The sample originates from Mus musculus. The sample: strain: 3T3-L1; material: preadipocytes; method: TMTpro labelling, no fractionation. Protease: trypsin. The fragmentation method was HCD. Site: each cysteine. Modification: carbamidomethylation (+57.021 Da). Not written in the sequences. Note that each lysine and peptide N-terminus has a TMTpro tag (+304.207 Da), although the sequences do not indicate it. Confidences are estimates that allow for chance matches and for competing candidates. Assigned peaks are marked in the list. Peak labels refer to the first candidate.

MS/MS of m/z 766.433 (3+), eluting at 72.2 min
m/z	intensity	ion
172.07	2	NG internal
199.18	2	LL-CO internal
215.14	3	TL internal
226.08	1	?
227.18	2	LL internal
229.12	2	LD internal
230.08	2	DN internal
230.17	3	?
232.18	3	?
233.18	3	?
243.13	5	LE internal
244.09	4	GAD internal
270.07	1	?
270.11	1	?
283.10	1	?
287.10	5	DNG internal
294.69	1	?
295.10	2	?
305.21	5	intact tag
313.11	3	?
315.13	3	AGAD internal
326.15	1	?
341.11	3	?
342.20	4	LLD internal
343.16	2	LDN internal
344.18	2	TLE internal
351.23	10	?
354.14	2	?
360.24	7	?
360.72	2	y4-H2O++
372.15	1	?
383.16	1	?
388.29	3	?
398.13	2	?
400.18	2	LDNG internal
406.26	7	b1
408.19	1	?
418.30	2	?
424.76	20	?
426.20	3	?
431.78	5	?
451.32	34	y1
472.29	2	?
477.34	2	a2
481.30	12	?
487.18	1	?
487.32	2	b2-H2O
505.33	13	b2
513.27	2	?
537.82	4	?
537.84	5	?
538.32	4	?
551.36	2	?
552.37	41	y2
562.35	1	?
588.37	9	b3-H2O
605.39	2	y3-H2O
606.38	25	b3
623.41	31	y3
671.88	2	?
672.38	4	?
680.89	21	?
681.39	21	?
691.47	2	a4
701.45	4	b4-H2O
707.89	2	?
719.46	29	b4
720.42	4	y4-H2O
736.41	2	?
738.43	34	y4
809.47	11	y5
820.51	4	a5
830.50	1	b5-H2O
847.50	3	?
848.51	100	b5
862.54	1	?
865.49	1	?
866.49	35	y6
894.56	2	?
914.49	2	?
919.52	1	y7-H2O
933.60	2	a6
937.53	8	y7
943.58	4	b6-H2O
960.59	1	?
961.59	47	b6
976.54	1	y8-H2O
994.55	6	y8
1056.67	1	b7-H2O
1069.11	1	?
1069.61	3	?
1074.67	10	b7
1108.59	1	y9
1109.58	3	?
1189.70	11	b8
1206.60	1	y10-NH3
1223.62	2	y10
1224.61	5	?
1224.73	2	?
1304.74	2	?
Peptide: TVTLELLDNGAGADATK
Certainty: 99%
Also possible: none in contention
Modified residues: only the fixed ones | Theoretical neutral mass: 2296.2771 Da | Matched intensity: 73% | From protein: Calcium-activated chloride channel regulator 1 (Clca1, Q9D7Z6) | Species: Mus musculus | Observed mass: 2296.277 Da